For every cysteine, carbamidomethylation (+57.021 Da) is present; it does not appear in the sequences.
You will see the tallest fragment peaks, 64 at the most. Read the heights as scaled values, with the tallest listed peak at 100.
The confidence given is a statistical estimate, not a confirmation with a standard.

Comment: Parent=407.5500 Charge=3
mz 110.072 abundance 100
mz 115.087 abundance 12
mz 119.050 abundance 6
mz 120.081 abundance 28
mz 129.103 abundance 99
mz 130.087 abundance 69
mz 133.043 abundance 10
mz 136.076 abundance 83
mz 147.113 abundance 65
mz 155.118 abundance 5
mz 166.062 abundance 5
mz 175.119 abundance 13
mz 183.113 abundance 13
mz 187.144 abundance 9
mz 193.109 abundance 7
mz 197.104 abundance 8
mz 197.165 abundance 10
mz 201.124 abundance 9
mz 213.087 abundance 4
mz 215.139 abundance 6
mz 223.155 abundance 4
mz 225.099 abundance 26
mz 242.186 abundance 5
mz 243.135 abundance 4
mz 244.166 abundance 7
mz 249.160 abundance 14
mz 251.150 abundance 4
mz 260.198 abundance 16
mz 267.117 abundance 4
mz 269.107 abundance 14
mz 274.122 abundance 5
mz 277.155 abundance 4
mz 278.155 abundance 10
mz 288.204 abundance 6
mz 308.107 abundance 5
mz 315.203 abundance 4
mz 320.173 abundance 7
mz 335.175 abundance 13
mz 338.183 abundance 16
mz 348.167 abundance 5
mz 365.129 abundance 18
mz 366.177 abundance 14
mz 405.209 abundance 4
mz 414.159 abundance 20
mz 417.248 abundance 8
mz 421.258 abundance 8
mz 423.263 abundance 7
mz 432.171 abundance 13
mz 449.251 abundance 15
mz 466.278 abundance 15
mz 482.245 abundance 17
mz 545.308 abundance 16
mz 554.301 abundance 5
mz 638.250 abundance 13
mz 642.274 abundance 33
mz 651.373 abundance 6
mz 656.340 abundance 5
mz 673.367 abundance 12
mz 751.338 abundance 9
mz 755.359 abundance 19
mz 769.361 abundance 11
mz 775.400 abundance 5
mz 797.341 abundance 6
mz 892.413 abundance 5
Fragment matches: [(110.072, "imm H"), (120.081, "imm F"), (129.103, "y1-H2O"), (130.087, "y1-NH3"), (133.043, "imm C(cam)"), (147.113, "y1"), (242.186, "b2"), (278.155, "y2"), (320.173, "internal ISH-H2O"), (335.175, "y3"), (338.183, "internal ISH"), (365.129, "internal CFG"), (449.251, "b4-NH3"), (466.278, "b4"), (482.245, "y4"), (642.274, "y5"), (755.359, "y6"), (892.413, "y7")]
Likeliest peptide: KISHICFGMK, probability 0.99
Formula: C54H89N15O13S2
Intensity explained: 53%
Cleavages seen: 8 of 9
Source protein: DNA-directed RNA polymerase III subunit RPC1 (POLR3A, O14802)
Precursor neutral mass: 1219.628 Da

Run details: The sample was obtained from Homo sapiens. Sample details: strain: HEK293T; material: cells; method: Q Exactive, data-dependent MS/MS. Digestion enzyme: trypsin. Precursor fragmentation: HCD.